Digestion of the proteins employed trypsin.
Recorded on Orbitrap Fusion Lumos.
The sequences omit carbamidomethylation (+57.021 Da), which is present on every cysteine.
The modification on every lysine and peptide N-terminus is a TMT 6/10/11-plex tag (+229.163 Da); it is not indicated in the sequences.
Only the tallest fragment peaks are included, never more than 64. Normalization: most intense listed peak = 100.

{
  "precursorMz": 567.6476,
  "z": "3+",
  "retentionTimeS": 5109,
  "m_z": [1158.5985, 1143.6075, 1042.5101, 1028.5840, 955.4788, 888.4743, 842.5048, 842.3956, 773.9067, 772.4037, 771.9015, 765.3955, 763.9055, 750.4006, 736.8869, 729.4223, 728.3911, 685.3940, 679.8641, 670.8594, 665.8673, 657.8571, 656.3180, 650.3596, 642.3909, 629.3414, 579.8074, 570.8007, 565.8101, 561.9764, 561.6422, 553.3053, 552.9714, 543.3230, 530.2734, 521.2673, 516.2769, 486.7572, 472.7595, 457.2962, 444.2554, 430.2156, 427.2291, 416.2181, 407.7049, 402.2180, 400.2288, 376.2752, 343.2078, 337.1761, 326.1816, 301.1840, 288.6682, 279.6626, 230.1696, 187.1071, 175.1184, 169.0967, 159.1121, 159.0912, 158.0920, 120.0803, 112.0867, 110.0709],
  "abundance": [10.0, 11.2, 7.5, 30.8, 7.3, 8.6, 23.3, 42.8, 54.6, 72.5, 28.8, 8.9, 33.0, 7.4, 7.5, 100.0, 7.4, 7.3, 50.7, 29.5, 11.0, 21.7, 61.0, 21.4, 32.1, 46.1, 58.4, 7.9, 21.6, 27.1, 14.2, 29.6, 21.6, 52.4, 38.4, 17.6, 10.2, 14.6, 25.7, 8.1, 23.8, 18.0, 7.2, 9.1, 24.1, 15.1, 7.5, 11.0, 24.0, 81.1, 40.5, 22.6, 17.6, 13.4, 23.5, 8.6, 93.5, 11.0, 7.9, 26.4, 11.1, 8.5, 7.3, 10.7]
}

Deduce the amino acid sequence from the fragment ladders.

Precursor record: m/z 567.6476 | charge 3+ | neutral mass 1699.921 Da.

y series, C-terminal end first, starting from the mass of water plus a proton (19.018):
y1 175.1184: +156.1006 = R
y3 343.2078: +168.0894 = a gap that could be A + P
y4 444.2554: +101.0476 = T
y5 543.3230: +99.0676 = V
y6 642.3909: +99.0679 = V
y7 729.4223: +87.0314 = S
y8 842.5048: +113.0825 = L/I
y9 1028.5840: +186.0792 = W
y10 1143.6075: +115.0235 = D
What remains between the final y ion and the whole peptide (MH+)? 557.32 = a stretch of undetermined residues

b series, N-terminal residue first, counted from a proton (1.007):
b2 402.2180: +401.2107 = a gap that could be D + G, after taking off the terminal +229.16
b? 1158.5985: +756.3805 = a stretch of undetermined residues

The complement of y 1143.6075 lies 156.11 from b 402.2180: R

Reading, N- to C-terminus: [401.2107]RDWLSVVT[168.0894]R (unresolved stretches are given as masses). L = Leu or Ile.

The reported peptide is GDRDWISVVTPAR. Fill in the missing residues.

401.2107 Da is [+229.1629]-GD, whose residues add up to 401.211.
168.0894 Da is PA, whose residues add up to 168.090.
Its calculated mass is 1699.921 Da, and the precursor gives 1699.921.

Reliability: very strong, 99%
Peaks accounted for:
y1: 175.1184
y3: 343.2078
y4: 444.2554
y5: 543.3230
y6: 642.3909
y7: 729.4223
y8: 842.5048
y9: 1028.5840
y10: 1143.6075
y11(2+): 650.3596
b2: 402.2180
b3(2+): 279.6626
b4(2+): 337.1761
b5(2+): 430.2156
b6(2+): 486.7572
b7(2+): 530.2734
b8: 1158.5985
b8(2+): 579.8074
b9(2+): 629.3414
b10(2+): 679.8641
b11(2+): 728.3911
b12(2+): 763.9055
y1-NH3: 158.0920
y3-NH3: 326.1816
y4-NH3: 427.2291
b4-NH3: 656.3180
b5-NH3: 842.3956
b6-NH3: 955.4788
b7-NH3: 1042.5101
b7-H2O(2+): 521.2673
b8-H2O(2+): 570.8007
b10-H2O(2+): 670.8594
precursor-H2O(3+): 561.6422
internal-SV-CO: 159.1121
internal-PA: 169.0967
internal-SV: 187.1071
imm R-NH3: 112.0867
imm W: 159.0912
whole tag: 230.1696
precursor-H2O(3+) isotope: 561.9764